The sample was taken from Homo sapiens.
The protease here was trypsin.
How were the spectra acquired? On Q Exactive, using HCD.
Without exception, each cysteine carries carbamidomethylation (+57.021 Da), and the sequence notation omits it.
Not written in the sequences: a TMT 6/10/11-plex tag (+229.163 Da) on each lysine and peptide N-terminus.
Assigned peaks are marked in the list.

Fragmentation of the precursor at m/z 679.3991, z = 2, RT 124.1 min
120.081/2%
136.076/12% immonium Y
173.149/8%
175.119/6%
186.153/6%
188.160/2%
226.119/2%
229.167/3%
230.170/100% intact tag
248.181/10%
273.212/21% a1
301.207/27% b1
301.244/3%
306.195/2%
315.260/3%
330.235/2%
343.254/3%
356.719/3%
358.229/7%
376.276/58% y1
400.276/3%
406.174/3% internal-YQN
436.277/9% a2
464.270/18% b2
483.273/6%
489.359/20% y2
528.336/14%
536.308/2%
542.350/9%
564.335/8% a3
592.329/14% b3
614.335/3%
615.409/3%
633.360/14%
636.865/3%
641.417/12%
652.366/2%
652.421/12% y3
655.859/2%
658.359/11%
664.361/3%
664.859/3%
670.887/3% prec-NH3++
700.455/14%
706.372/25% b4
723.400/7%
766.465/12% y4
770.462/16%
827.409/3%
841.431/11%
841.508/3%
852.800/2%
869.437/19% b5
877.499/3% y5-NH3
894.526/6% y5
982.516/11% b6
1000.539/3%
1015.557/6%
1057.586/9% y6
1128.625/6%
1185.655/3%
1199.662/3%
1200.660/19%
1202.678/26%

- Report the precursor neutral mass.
  1356.784 Da, obtained as 2 × (m/z − 1.00728).

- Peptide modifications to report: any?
  Modifications to report: none.

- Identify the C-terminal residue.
  K = lysine.

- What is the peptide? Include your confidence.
  AYQNYIK
Reliability: secure, 99%